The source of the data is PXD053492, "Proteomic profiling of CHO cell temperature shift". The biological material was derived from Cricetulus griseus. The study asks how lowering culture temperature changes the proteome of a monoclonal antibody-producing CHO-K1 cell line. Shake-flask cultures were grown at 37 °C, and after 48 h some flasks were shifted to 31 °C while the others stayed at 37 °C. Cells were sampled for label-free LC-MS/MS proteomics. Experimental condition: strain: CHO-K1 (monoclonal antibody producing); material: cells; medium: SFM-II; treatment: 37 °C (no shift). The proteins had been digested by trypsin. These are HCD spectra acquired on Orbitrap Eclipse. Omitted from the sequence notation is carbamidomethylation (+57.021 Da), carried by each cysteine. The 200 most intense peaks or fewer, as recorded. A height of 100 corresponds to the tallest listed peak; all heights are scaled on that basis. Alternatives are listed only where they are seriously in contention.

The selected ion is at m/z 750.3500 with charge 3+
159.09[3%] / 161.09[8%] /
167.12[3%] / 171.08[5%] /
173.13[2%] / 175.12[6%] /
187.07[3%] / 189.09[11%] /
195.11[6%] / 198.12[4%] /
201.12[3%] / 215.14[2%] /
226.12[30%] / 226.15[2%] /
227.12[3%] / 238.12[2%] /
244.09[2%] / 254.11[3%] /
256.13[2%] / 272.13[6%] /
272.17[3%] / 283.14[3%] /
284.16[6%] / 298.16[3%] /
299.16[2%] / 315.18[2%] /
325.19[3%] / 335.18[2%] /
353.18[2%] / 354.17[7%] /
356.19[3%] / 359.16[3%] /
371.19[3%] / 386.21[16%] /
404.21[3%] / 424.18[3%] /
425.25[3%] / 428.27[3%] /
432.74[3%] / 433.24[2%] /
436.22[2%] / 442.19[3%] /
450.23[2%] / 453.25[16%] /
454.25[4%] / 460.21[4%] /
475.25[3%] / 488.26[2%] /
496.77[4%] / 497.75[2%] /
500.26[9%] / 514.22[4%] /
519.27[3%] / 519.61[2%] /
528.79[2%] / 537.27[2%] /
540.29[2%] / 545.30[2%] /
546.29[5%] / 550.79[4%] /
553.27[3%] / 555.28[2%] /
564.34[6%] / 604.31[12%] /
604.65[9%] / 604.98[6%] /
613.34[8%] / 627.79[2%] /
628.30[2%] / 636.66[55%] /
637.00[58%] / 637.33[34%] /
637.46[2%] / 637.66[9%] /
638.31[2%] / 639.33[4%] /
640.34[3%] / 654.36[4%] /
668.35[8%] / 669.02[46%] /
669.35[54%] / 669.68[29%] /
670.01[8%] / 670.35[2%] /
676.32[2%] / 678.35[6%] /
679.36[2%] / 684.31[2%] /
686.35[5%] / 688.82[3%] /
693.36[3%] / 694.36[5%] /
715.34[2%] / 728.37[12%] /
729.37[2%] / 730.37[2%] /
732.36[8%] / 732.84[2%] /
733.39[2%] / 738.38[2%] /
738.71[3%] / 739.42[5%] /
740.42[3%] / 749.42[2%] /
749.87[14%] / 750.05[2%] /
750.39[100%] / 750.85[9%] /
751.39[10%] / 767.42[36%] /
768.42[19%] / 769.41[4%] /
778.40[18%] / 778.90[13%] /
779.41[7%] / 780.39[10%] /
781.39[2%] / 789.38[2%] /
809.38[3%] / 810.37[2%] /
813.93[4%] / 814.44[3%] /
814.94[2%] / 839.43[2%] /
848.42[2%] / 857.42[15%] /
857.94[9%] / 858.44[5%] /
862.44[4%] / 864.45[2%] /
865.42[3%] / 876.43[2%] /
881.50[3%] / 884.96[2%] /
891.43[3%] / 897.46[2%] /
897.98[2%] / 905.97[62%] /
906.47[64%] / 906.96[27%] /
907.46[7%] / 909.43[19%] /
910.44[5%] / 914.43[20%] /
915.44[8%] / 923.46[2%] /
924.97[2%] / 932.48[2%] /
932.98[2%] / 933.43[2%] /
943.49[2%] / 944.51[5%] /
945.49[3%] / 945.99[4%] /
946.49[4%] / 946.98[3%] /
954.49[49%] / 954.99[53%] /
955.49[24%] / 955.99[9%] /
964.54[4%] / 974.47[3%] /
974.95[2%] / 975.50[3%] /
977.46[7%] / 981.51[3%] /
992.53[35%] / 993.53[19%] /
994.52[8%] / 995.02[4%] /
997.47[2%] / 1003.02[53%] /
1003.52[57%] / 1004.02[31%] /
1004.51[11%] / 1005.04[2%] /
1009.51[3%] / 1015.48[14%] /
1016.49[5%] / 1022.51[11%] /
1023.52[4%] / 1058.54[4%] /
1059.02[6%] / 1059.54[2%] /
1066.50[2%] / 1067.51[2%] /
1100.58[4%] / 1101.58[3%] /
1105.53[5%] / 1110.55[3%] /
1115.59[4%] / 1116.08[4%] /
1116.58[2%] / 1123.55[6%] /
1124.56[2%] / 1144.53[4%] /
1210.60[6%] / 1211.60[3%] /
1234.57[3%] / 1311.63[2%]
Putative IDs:
- TSLSMKDVDQETGEDLNPNR	0.99
Modifications: none
Calculated mass: 2248.0278 Da
Cleavages seen: 13 of 19
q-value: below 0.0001
Precursor neutral mass: 2248.028 Da
Order taken from the database: T1-S2, L3-M5, K6-V8, P18-N19
Assigned peaks:
- 161.09: a2
- 171.08: b2-H2O
- 175.12: y1
- 189.09: b2
- 284.16: b3-H2O
- 371.19: b4-H2O
- 386.21: y3
- 500.26: y4
- 553.27: b10^2
- 613.34: y5
- 627.79: y11-H2O^2
- 628.30: y11-H2O^2 isotope
- 728.37: y6
- 729.37: y6 isotope
- 730.37: y6 2nd isotope
- 857.42: y7
- 862.44: b8
- 865.42: y15^2
- 914.43: y8
- 915.44: y8 isotope
- 977.46: b9
- 997.47: y9-H2O
- 1015.48: y9
- 1105.53: b10
- 1144.53: y10
- 1234.57: b11
Further peaks fit a co-eluting peptide: KWPQGAVPQPPPSAPATTEVTTTPERPR, charge 4, m/z 749.89; its peaks: y2 272.17, b2 315.18, y3 428.27, b4 540.29, b6 668.35, b7 767.42, b9 992.53